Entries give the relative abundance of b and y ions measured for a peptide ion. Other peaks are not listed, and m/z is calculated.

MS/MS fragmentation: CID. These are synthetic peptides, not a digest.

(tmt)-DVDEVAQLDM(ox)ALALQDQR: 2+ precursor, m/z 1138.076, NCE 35
(345.197 700) [b1], (418.204 500) [y3], (444.266 1000) [b2], (546.263 1300) [y4], (559.292 6201) [b3], (645.330 200) [y11^2], (659.347 1600) [y5], (688.335 2200) [b4], (709.359 200) [y12^2], (730.384 2400) [y6]
(744.877 1300) [y13^2], (787.404 4700) [b5], (794.412 200) [y14^2], (843.468 1600) [y7], (858.441 2100) [b6], (914.505 900) [y8], (916.446 200) [y16^2], (986.499 4500) [b7], (1061.541 7998) [y9], (1099.583 3101) [b8]
(1176.568 1899) [y10], (1214.610 10000) [b9], (1289.652 1000) [y11], (1361.646 500) [b10], (1417.710 1500) [y12], (1432.683 1000) [b11], (1488.748 2300) [y13], (1545.767 2900) [b12], (1587.816 1300) [y14], (1616.804 1300) [b13]
(1716.859 4399) [y15], (1729.888 700) [b14], (1831.885 300) [y16], (1857.947 700) [b15], (1930.954 600) [y17], (1972.974 3799) [b16]

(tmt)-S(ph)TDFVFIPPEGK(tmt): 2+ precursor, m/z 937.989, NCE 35
(376.276 100) [y1], (433.297 400) [y2], (562.340 100) [y3], (613.243 600) [b3], (659.393 300) [y4], (756.445 10000) [y5], (760.312 400) [b4], (859.380 1000) [b5], (869.529 800) [y6], (1006.448 900) [b6]
(1016.598 1000) [y7], (1115.666 300) [y8], (1119.532 5200) [b7], (1262.735 700) [y9], (1478.809 100) [y11]

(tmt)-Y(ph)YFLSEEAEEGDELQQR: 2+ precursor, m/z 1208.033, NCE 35
(431.236 300) [y3], (473.200 1899) [b1], (544.320 2600) [y4], (587.770 900) [y10^2], (636.263 1801) [b2], (673.363 10000) [y5], (716.813 100) [y12^2], (760.329 200) [y13^2], (783.332 3899) [b3], (788.390 800) [y6]
(816.871 1400) [y14^2], (845.411 7100) [y7], (890.405 500) [y15^2], (896.416 6299) [b4], (971.937 500) [y16^2], (974.454 5098) [y8], (983.448 1100) [b5], (1103.496 2700) [y9], (1112.490 3501) [b6], (1174.533 7700) [y10]
(1241.533 5000) [b7], (1303.576 3799) [y11], (1312.570 2800) [b8], (1432.619 2100) [y12], (1441.613 4700) [b9], (1519.651 6099) [y13], (1570.655 4800) [b10], (1627.677 700) [b11], (1632.735 2000) [y14], (1742.704 6201) [b12]
(1779.803 1801) [y15], (1871.746 1500) [b13], (1942.866 1500) [y16], (1984.830 1000) [b14]

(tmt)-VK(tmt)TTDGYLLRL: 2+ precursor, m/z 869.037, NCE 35
(329.239 200) [b1], (502.313 900) [b5^2], (530.824 200) [b6^2], (612.355 900) [b7^2], (668.897 1400) [b8^2], (686.497 500) [b2], (704.922 600) [y10^2], (725.440 1100) [b9^2], (734.456 10000) [y6], (787.544 300) [b3]
(803.490 2600) [b10^2], (849.483 200) [y7], (888.592 100) [b4], (950.531 200) [y8], (1003.619 9902) [b5], (1051.578 500) [y9], (1060.640 100) [b6], (1223.704 300) [b7], (1336.788 300) [b8], (1408.836 400) [y10]
(1449.872 200) [b9]

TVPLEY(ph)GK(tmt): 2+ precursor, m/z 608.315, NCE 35
(433.297 100) [y2], (508.257 10000) [y6^2], (676.327 100) [y3], (1015.506 100) [y6]

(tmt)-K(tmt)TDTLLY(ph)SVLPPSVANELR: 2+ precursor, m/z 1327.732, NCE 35
(587.428 600) [b1], (597.846 100) [y11^2], (602.326 300) [y5], (688.476 200) [b2], (701.394 200) [y6], (788.426 200) [y7], (803.503 2200) [b3], (885.479 500) [y8], (904.550 300) [b4], (926.484 100) [y16^2]
(982.532 10000) [y9], (983.998 3501) [y17^2], (1017.634 600) [b5], (1027.073 200) [b14^2], (1034.522 200) [y18^2], (1062.592 100) [b15^2], (1095.616 1200) [y10], (1119.613 200) [b16^2], (1130.719 500) [b6], (1184.134 400) [b17^2]
(1194.684 600) [y11], (1240.676 400) [b18^2], (1281.716 1801) [y12], (1373.748 400) [b7], (1460.780 200) [b8], (1524.746 400) [y13], (1559.849 700) [b9], (1637.830 400) [y14], (1672.933 4800) [b10], (1750.914 300) [y15]
(1769.985 200) [b11], (1851.962 1200) [y16], (1966.989 100) [y17]

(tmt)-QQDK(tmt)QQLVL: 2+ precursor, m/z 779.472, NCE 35
(358.229 300) [b1], (479.318 100) [y6^2], (486.287 200) [b2], (543.819 600) [b5^2], (600.372 200) [y5], (601.314 2700) [b3], (607.848 3799) [b6^2], (664.390 8301) [b7^2], (713.925 10000) [b8^2], (957.629 1899) [y6]
(958.572 800) [b4], (1072.656 200) [y7], (1086.631 200) [b5], (1200.715 300) [y8]

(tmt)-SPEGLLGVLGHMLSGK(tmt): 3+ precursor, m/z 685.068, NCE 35
(317.202 500) [b1], (376.276 2200) [y1], (414.255 400) [b2], (433.297 3799) [y2], (451.260 2100) [y6^2], (479.771 1200) [y7^2], (520.329 7900) [y3], (536.313 1300) [y8^2], (543.298 1600) [b3], (585.847 1300) [y9^2]
(600.319 1000) [b4], (614.358 1100) [y10^2], (633.413 9902) [y4], (645.374 10000) [b11^2], (670.900 1300) [y11^2], (710.895 4800) [b12^2], (713.403 1200) [b5], (727.442 500) [y12^2], (755.952 1000) [y13^2], (764.454 8398) [y5]
(767.437 7202) [b13^2], (810.953 3101) [b14^2], (820.474 300) [y14^2], (826.487 1000) [b6], (839.463 900) [b15^2], (869.000 1300) [y15^2], (883.509 2100) [b7], (901.513 1300) [y6], (958.534 2400) [y7], (982.577 2600) [b8]
(1071.618 800) [y8], (1095.661 2200) [b9], (1152.683 3701) [b10], (1289.741 200) [b11]

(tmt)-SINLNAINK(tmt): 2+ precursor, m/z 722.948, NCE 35
(317.202 3601) [b1], (376.276 5400) [y1], (430.286 4199) [b2], (490.319 10000) [y2], (544.329 7002) [b3], (564.851 200) [y8^2], (603.403 6699) [y3], (657.413 6001) [b4], (674.440 6201) [y4], (771.456 7002) [b5]
(788.483 8901) [y5], (842.493 7598) [b6], (901.567 4700) [y6], (955.577 8198) [b7], (1015.610 8901) [y7], (1069.620 4199) [b8], (1128.694 4099) [y8]